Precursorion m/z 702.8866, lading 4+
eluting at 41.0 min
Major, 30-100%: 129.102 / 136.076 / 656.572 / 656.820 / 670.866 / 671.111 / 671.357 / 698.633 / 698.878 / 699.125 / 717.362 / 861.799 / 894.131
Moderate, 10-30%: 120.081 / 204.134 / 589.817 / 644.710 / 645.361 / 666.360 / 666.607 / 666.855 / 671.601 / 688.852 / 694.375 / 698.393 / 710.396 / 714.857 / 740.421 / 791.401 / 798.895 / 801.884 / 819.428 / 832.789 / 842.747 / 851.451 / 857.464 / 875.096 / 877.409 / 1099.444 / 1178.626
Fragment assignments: 644.710 y16+++, 740.421 y19+++ +ATD, 832.789 y21+++ +NY, 861.799 y22+++ +S, 894.131 y23+++ +P, 670.866 y23++++, 877.409 b8, 688.852 b12++, 717.362 b18+++, 129.102 y1-H2O, 698.393 prec-H2O++++, 698.633 prec-NH3++++, 120.081 imm F, 136.076 imm Y, 671.111 y23++++ isotope, 671.357 y23++++ 2nd isotope, 698.878 prec-NH3++++ isotope, 699.125 prec-NH3++++ 2nd isotope
Peptide call: KPSNYATDVFRPLFDRLEVLSGRK
Chance of being right: 90%
Other contenders: none close
Elemental formula: C127H202N36O36 | Theoretical neutral mass: 2807.5082 Da | Mass error: +3.2 ppm | Explained intensity: 64% | Bonds covered: 7 of 23 | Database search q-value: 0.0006 | Organism: Akkermansia muciniphila | Measured neutral mass: 2807.517 Da | Order taken from the database: N4-Y5, A6-D8, V9-P12, L13-E18, V19-K24

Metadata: The sample material stems from Akkermansia muciniphila ATCC BAA-835. The sample: strain: MucT (ATCC BAA-835); material: cells; medium: basal medium; treatment: vehicle control; time: 12 h. Protein digestion was performed with trypsin. Fragmentation was carried out by HCD, with Orbitrap Exploris 480 as the instrument.